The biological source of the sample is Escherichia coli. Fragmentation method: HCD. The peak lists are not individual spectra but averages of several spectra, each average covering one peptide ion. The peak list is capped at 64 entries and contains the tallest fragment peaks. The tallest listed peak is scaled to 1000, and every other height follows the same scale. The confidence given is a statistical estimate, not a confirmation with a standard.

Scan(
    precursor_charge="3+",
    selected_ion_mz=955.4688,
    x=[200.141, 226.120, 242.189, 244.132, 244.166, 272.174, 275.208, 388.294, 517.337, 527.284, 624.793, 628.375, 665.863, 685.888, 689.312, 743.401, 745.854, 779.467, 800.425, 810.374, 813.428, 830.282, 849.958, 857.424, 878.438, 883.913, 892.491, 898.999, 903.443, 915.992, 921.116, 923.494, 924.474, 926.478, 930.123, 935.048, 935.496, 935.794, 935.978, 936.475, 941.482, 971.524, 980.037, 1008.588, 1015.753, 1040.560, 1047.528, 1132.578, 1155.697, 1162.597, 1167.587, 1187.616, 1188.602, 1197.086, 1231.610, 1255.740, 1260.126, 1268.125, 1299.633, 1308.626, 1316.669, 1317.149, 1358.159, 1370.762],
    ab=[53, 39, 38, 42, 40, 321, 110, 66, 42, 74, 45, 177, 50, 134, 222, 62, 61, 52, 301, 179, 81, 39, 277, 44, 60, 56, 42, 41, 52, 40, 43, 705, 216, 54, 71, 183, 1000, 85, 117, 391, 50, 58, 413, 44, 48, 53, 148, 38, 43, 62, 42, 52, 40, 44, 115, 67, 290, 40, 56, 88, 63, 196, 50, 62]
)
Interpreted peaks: y(2)+ at 275.208 | y(3)+ at 388.294 | y(4)+ at 517.337 | y(11)++ at 628.375 | y(12)++ at 685.888 | y(13)++ at 743.401 | y(14)++ at 800.425 | y(15)++ at 849.958 | y(16)++ at 923.494 | y(17)-NH3++ at 971.524 | y(17)++ at 980.037 | y(11)+ at 1255.740 | y(12)+ at 1370.762
Best hit: TANGC[Carbamidomethyl]EAVCIFVNDDGSRPVLEELKK [0.90]
Molecular formula: C121H198N34O42S2
Monoisotopic mass: 2863.3844 Da
Matched intensity: 31%
Bond coverage: 10 of 25
Source protein: D-lactate dehydrogenase (ldhA, P52643)
Taxon: Escherichia coli